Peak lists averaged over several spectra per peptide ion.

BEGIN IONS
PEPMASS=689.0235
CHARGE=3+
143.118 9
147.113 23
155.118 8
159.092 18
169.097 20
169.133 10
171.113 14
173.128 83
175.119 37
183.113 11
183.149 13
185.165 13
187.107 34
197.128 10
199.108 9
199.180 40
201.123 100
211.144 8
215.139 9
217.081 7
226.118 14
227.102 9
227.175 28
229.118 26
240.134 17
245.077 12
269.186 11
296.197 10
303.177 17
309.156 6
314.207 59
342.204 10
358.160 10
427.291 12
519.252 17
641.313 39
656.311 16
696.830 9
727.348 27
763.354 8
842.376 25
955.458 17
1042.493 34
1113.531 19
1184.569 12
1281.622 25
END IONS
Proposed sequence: SLLLLDEPAASLDAHSEQR (99%)
Elemental formula: C88H145N25O32; Intensity explained: 79%; Bond coverage: 15 of 18; Species: Escherichia coli
Fragment ions: y1 (175.119); y2 (303.177); y4 (519.252); y5 (656.311); y6 (727.348); y7 (842.376); y8 (955.458); y9 (1042.493); y10 (1113.531); y11 (1184.569); y12 (1281.622); y12^2 (641.313); y14^2 (763.354); b2 (201.123); b3 (314.207); b4 (427.291); y13-H2O^2 (696.830); b2-H2O (183.113); b3-H2O (296.197); a2 (173.128); int(PA) (169.097); int(EP-CO) (199.108); int(LL-CO) (199.180); int(SE) (217.081); int(EP) (227.102); int(LL) (227.175); int(LD) (229.118); int(PAA) (240.134); int(DE) (245.077); int(LLD) (342.204); int(LDE) (358.160)

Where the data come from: The sample comes from Escherichia coli. The spectra were recorded with HCD fragmentation.